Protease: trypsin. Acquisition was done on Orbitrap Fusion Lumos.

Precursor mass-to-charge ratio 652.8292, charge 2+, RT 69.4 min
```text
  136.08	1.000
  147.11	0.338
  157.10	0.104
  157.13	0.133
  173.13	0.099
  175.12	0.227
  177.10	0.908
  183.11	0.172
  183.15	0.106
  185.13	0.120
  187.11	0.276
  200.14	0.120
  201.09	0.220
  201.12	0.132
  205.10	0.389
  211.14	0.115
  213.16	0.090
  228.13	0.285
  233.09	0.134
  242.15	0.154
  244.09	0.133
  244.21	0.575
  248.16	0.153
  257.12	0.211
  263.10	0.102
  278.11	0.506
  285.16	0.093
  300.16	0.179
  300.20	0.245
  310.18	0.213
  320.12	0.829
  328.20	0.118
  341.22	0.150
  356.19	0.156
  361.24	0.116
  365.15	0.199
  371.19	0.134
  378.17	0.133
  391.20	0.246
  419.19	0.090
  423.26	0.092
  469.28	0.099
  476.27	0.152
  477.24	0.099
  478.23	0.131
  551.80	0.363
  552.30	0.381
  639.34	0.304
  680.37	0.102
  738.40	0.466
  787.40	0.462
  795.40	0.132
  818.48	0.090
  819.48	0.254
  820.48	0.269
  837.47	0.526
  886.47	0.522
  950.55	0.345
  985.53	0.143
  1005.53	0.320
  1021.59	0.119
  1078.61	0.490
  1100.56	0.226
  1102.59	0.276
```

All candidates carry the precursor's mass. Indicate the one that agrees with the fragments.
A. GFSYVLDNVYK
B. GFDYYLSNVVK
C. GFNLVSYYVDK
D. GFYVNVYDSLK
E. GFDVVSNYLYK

E (GFDVVSNYLYK).

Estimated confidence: confident, 99%
Peak annotations:
- imm. Y, 136.08
- y1, 147.11
- a2, 177.10
- b2, 205.10
- y2, 310.18
- b3, 320.12
- internal-SNY, 365.15
- a4, 391.20
- b4, 419.19
- y3, 423.26
- internal-SNYL, 478.23
- y6, 787.40
- y7, 886.47
- y8, 985.53
- y9, 1100.56
Probable co-eluting peptide: GAVGALVVYDITK [z=2] - b3 228.13, y2 248.16, b4 285.16, b5 356.19, y3 361.24, b6 469.28, y4 476.27, y5 639.34, y6 738.40, y7 837.47, y8 950.55, y9 1021.59, y10 1078.61